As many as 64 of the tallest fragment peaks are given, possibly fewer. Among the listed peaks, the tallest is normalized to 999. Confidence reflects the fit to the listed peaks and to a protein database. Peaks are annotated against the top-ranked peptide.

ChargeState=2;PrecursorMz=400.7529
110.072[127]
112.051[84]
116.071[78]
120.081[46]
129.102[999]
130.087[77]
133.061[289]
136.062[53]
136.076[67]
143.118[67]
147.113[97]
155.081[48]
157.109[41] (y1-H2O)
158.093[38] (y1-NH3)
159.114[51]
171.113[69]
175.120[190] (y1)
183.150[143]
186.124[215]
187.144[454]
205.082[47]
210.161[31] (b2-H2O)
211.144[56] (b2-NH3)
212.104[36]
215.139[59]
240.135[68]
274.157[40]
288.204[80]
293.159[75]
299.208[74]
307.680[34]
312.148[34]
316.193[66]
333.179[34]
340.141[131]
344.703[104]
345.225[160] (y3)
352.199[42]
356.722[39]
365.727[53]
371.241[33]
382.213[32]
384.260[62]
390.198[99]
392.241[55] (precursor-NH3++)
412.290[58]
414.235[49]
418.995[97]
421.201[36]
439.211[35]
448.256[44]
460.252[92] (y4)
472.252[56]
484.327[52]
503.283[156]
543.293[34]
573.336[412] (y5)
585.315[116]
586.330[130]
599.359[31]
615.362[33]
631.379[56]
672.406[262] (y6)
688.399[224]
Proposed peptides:
1) KVLDAVR	fairly high, 90%
Formula: C35H65N11O10; Calculated monoisotopic mass: 799.4916 Da; Error: -0.4 ppm; Bond coverage: 5 of 6; Observed mass: 799.491 Da

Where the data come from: Digestion was done with trypsin. Spectra from Q Exactive, fragmentation method HCD.